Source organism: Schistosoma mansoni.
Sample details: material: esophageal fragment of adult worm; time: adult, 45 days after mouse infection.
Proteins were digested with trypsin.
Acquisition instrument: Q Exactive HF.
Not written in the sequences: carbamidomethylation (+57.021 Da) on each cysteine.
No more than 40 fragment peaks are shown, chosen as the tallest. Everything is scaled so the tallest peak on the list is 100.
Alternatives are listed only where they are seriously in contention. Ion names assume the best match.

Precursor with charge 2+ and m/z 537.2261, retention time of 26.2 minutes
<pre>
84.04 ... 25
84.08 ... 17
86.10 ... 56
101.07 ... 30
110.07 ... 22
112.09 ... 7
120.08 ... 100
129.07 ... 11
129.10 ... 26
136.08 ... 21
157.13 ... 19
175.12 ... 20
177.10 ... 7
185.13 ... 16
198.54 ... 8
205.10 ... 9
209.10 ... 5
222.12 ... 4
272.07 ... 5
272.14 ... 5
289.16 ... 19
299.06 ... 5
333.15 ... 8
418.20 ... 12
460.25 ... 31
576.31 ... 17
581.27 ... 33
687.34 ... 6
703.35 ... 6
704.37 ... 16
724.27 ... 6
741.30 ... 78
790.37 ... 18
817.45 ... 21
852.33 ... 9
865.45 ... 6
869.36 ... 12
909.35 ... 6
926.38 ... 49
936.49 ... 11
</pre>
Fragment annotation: immonium E-H2O at 84.04, immonium Q at 101.07, immonium R-NH3 at 112.09, immonium F at 120.08, immonium Y at 136.08, y1 at 175.12, a2 at 177.10, b2 at 205.10, y2-NH3 at 272.14, y2 at 289.16, b3 at 333.15, y3 at 418.20, y4 at 581.27, y5-NH3 at 724.27, y5 at 741.30, y6-NH3 at 852.33, y6 at 869.36, y7-NH3 at 909.35, y7 at 926.38
Shortlist:
1) FGQCYENR - very strong
PTMs: only the fixed ones
Precursor mass error: -1.8 ppm
Order not fixed by the main ion series: none